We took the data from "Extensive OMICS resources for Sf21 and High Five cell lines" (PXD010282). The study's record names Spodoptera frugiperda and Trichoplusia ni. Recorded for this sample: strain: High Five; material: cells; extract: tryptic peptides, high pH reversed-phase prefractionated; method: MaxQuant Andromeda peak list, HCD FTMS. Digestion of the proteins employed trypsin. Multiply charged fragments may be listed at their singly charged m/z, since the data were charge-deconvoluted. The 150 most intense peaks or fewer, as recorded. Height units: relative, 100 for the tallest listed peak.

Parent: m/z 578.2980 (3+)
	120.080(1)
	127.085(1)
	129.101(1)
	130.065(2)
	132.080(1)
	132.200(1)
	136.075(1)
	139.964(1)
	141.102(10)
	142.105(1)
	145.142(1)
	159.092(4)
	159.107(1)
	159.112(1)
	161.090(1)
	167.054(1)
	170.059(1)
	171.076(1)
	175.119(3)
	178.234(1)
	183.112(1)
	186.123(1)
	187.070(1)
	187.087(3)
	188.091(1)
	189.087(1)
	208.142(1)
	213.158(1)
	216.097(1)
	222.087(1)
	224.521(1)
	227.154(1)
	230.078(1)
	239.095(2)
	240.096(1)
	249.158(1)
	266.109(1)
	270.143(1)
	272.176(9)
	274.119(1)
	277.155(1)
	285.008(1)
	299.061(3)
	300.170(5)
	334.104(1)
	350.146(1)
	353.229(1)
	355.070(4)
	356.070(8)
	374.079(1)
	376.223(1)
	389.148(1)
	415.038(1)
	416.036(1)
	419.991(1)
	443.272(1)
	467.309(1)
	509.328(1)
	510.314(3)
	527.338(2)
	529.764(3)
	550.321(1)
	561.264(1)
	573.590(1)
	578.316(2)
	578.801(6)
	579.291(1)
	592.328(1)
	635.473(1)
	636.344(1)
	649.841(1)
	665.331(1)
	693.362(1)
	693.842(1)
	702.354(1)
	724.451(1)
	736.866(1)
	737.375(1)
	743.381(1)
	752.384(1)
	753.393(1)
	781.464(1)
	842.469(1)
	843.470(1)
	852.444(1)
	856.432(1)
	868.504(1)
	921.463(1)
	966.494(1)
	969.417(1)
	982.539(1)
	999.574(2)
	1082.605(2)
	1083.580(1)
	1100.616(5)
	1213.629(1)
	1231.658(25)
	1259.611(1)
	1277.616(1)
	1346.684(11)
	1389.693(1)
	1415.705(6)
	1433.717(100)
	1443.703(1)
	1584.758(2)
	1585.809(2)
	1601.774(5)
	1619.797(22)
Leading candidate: LWSDMTNSGTIPVRR
Estimated probability: 99%
Molecular formula: C74H121N23O23S
Backbone bonds with an ion: 9 of 14
Protein match: Pentatricopeptide repeat-containing protein 2, mitochondrial-like (LOC113504744, A0A7E5WRQ0)
Taxon: Trichoplusia ni
Observed mass: 1731.872 Da
Matched peaks:
| m/z | ion |
|---|---|
| 1433.72 | y13 |
| 1231.66 | y11 |
| 1619.80 | y14 |
| 1346.68 | y12 |
| 272.18 | a2 |
| 1415.71 | y13-H2O |
| 1601.77 | y14-H2O |
| 1100.62 | y10 |
| 300.17 | b2 |
| 159.09 | imm(W) |
| 510.31 | y4-NH3 |
| 175.12 | y1 |
| 999.57 | y9 |
| 1082.61 | y10-H2O |
| 527.34 | y4 |
| 982.54 | y9-NH3 |
| 781.46 | y7-NH3 |
| 665.33 | y12-NH3^2 |
| 724.45 | y6-NH3 |
| 443.27 | y8^2 |
| 353.23 | internal PVR |
| 216.10 | internal TN |
| 868.50 | y8-NH3 |
| 389.15 | internal WSD |
| 274.12 | internal WS |
| 509.33 | y4-H2O |